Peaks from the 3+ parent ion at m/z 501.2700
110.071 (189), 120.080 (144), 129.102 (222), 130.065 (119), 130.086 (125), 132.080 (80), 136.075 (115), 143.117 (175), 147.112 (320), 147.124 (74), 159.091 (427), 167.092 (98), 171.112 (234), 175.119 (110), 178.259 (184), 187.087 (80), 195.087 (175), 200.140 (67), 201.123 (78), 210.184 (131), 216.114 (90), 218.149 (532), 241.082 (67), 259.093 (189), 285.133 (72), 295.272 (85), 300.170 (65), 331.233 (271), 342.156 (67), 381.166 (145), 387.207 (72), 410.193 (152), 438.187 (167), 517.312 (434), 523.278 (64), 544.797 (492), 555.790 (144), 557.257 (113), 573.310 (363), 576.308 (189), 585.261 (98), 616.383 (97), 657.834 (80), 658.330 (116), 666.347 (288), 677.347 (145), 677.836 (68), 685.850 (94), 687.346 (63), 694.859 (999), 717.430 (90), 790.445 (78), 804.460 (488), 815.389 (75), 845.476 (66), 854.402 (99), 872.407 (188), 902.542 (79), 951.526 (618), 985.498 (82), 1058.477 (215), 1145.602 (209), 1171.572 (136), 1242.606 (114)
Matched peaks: {"147.112": "y(1)", "218.149": "y(2)", "331.233": "y(3)", "517.312": "y(4)", "616.383": "y(5)", "717.430": "y(6)", "804.460": "y(7)", "951.526": "y(8)", "544.797": "y(9)++", "1145.602": "y(10)", "573.310": "y(10)++", "666.347": "y(11)++", "694.859": "y(12)++", "171.112": "b(2)", "985.498": "b(9)", "1171.572": "b(10)", "129.102": "y(1)-H2O", "130.086": "y(1)-NH3", "200.140": "y(2)-H2O", "201.123": "y(2)-NH3", "657.834": "y(11)-NH3++", "685.850": "y(12)-H2O++", "143.117": "a(2)", "167.092": "internal GH-CO", "195.087": "internal GH", "285.133": "internal HF", "300.170": "internal WL", "342.156": "internal GHF", "381.166": "internal WGH", "438.187": "internal GWGH", "110.071": "imm. H", "120.080": "imm. F", "159.091": "imm. W", "658.330": "y(11)-NH3++ iso1"}
Putative IDs:
#1 LGWGHFSTVWLAK: secure
Modifications: none | Monoisotopic mass: 1500.7878 Da | Mass error: +0.3 ppm | Cleavages seen: 12 of 12 | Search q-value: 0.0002 | Measured neutral mass: 1500.788 Da | Order not fixed by the main ion series: none

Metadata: Sample conditions: organism: Saccharomyces cerevisiae. enzyme=trypsin. Frag. method: HCD.